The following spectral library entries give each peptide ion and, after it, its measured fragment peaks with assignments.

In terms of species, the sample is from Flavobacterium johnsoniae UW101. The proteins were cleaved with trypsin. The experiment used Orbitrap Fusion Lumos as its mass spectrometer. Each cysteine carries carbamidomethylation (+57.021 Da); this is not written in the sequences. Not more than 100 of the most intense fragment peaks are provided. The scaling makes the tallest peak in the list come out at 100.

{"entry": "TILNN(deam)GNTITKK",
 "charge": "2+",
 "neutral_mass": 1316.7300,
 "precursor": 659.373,
 "peakList": [[129.102, 11, "y1-H2O"], [130.086, 3, "y1-NH3"], [147.113, 10, "y1"], [171.113, 2], [178.220, 1], [183.113, 3], [187.144, 100, "a2"], [188.139, 2], [197.129, 4, "b2-H2O"], [200.103, 2], [200.140, 2, "internal LN-CO"], [211.108, 2], [211.144, 3], [215.139, 52, "b2"], [227.176, 2, "internal IL"], [228.135, 7, "internal LN"], [228.171, 4], [230.150, 3, "internal TK"], [242.150, 2], [242.187, 3], [246.181, 27], [256.166, 5], [270.146, 1], [270.182, 3], [271.149, 2], [271.185, 3], [275.208, 4, "y2"], [285.192, 2], [299.172, 11], [310.213, 4, "b3-H2O"], [313.188, 28], [328.223, 7, "b3"], [341.219, 7, "internal ILN"], [342.222, 7], [342.257, 2], [343.162, 6, "internal LNN(deam)"], [345.250, 5], [346.253, 6], [367.234, 5], [368.237, 8], [369.214, 2], [370.253, 2], [371.247, 2], [376.256, 10, "y3"], [381.231, 2, "y7++"], [384.261, 22], [385.264, 31], [398.240, 4], [399.244, 8], [401.203, 2], [402.272, 10], [403.275, 18], [412.256, 26], [413.259, 51], [438.745, 5, "y8++"], [440.288, 2], [441.290, 4], [466.302, 3], [467.306, 7], [483.330, 5], [484.332, 10], [487.254, 2, "y9-NH3++"], [489.341, 3, "y4"], [494.316, 2], [495.765, 8, "y9++"], [511.325, 4], [512.328, 15], [515.357, 4], [516.359, 20], [527.320, 3], [535.290, 2], [543.797, 4, "y10-NH3++"], [552.308, 19, "y10++"], [580.239, 3], [587.395, 4], [590.392, 3, "y5"], [597.266, 2], [640.419, 5], [650.860, 2, "precursor-NH3++"], [704.430, 2, "y6"], [708.657, 2], [761.451, 22, "y7"], [813.444, 3], [827.399, 2], [858.468, 4, "y8-H2O"], [859.455, 4, "y8-NH3"], [876.478, 38, "y8"], [955.489, 2], [958.489, 2], [972.506, 4, "y9-H2O"], [973.498, 11, "y9-NH3"], [990.521, 50, "y9"], [1001.488, 2], [1002.489, 2], [1061.135, 2], [1068.567, 2], [1085.594, 3, "y10-H2O"], [1086.581, 14, "y10-NH3"], [1103.605, 57, "y10"], [1308.778, 2]]}
Confidence: confident